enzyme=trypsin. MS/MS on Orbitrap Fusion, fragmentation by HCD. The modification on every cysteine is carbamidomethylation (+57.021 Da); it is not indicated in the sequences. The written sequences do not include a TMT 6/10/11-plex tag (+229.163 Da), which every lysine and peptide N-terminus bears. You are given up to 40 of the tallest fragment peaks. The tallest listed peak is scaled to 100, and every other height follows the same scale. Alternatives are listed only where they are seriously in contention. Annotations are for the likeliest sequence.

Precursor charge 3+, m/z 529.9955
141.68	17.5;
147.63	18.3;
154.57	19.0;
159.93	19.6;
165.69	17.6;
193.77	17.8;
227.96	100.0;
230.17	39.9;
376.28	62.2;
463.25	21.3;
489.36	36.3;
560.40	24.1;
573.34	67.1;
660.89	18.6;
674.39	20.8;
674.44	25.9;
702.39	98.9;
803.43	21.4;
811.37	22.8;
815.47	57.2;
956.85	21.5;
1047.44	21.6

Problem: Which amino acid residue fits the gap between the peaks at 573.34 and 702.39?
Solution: Spacing 129.05 -> glutamate (E), residue mass 129.04.

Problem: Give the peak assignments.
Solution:
* 376.28 = y1
* 489.36 = y2
* 560.40 = y3
* 674.44 = y4
* 573.34 = b3
* 702.39 = b4
* 815.47 = b5
* 674.39 = a4
* 230.17 = whole tag

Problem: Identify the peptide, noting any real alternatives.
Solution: TIEELVNALK (0.99)

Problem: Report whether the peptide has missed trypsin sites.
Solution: Missed sites: 0.

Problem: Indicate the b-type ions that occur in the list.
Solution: b3, b4 and b5.

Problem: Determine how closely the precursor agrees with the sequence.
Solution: A theoretical m/z of 529.9956 puts the error at -0.1 ppm.